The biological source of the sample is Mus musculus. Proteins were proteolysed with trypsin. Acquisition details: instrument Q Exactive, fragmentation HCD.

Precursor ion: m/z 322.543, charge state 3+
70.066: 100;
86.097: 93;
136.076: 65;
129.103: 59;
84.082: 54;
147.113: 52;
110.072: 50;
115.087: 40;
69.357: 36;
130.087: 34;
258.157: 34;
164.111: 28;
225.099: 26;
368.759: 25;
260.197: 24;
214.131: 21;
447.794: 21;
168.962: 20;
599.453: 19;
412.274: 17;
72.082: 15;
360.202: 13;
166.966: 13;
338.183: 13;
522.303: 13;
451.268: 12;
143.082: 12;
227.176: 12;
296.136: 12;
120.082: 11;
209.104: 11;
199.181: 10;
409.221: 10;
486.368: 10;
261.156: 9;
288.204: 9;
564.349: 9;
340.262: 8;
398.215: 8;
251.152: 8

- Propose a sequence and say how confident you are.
  AASHILILK
Confidence: confident, 99%

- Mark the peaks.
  {"147.113": "y1", "260.197": "y2", "486.368": "y4", "599.453": "y5", "368.759": "y6++", "412.274": "y7++", "447.794": "y8++", "143.082": "b2", "129.103": "y1-H2O", "130.087": "y1-NH3", "115.087": "a2", "296.136": "internal-ASH", "338.183": "internal-SHI", "340.262": "internal-ILI", "409.221": "internal-ASHI", "451.268": "internal-SHIL", "84.082": "Imm-K-NH3", "86.097": "Imm-L/I", "110.072": "Imm-H"}